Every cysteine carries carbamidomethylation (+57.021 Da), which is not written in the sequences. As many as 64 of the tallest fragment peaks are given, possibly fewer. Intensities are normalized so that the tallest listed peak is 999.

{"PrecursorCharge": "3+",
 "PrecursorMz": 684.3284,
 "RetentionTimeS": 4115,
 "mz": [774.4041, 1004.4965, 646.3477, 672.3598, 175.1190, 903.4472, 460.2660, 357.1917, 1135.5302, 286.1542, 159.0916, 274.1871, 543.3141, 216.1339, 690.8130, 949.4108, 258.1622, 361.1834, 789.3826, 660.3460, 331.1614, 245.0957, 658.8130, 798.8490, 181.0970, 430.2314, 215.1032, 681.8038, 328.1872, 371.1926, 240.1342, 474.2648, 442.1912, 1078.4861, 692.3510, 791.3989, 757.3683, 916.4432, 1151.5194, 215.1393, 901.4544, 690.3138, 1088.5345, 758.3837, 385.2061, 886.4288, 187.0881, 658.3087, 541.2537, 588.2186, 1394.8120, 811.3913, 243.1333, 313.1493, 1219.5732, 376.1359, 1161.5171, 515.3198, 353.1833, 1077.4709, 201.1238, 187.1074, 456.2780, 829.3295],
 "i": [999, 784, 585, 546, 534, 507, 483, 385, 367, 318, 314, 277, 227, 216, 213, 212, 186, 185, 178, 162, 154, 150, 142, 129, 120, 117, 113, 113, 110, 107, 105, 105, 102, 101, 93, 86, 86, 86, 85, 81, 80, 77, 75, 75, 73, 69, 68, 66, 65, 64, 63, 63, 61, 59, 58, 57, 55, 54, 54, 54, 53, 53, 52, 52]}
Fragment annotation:
175.12 → y1 +R
274.19 → y2 +V
460.27 → y3 +W
646.35 → y4 +W
774.40 → y5 +Q
903.45 → y6 +E
1004.50 → y7 +T
1135.53 → y8 +M
690.31 → y10²⁺ +PM(ox)
216.13 → b2 +SK
331.16 → b3 +D
430.23 → b4 +V
543.31 → b5 +I
672.36 → b6 +E
385.21 → b7²⁺ +P
916.44 → b8 +M(ox)
886.43 → y6-NH3
681.80 → y10-NH3²⁺
313.15 → b3-H2O
515.32 → a5
187.11 → int DV-CO
215.10 → int DV
215.14 → int IE-CO
243.13 → int IE
245.10 → int PM(ox)
328.19 → int DVI
376.14 → int PM(ox)M
456.28 → int KDVI
159.09 → imm. W
Likeliest peptide: SKDVIEPM(ox)MTEQWWVR 95%
Calculated monoisotopic mass: 2049.9652 Da; Mass error: -0.9 ppm; Share of listed intensity explained: 64%; Source protein: Valine--tRNA ligase, mitochondrial (SMACR_05409, A0A8S8ZMW2); Species: Sordaria macrospora; Observed mass: 2049.963 Da; Order taken from the database: S1-K2
Probable co-eluting peptide: VWAVPTTAM(ox)QCEWLGER/3 at m/z 683.99, with b2 286.15, b3 357.19, y3 361.18, y4 474.26, y5 660.35, y8 1077.47

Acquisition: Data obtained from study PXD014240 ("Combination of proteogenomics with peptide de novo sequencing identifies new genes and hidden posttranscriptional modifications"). Species sampled: Sordaria macrospora. Conditions of this sample: strain: R19027 (wild type); genotype: wild type; genome: PRJNA391581; material: mycelium; time: 7 days; medium: BMM liquid medium; method: trypsin digestion, pH 8. The digesting enzyme was trypsin.